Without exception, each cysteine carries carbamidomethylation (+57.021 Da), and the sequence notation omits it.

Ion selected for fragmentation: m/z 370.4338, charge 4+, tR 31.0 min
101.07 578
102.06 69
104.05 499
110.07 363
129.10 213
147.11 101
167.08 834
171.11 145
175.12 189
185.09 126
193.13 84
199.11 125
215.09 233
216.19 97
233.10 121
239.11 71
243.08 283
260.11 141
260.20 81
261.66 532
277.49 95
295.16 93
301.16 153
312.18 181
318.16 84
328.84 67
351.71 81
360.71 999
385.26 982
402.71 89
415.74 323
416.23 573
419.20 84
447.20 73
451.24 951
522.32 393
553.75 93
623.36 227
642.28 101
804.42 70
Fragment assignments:
imm. Q: 101.07
imm. M: 104.05
y(1)-H2O: 129.10
y(1): 147.11
y(5) 2+: 318.16
y(9) 2+: 553.75
Proposed sequence: IMKDLDQCRDGK
Estimated confidence: probable
Alternative assignments: none in contention
Modifications: only the fixed ones; Calculated monoisotopic mass: 1477.7017 Da; Intensity explained: 15%; Bonds covered: 3 of 11; Source protein: Protein S100-A10 (S100a10, P08207); Measured neutral mass: 1477.706 Da; Order taken from the database: I1-K3, D4-Q7, C8-G11

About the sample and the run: Species: Mus musculus. Conditions of this sample: genotype: wild type; health: healthy. Cleaved with trypsin. For these measurements the instrument was Q Exactive HF-X and fragmentation was done by HCD.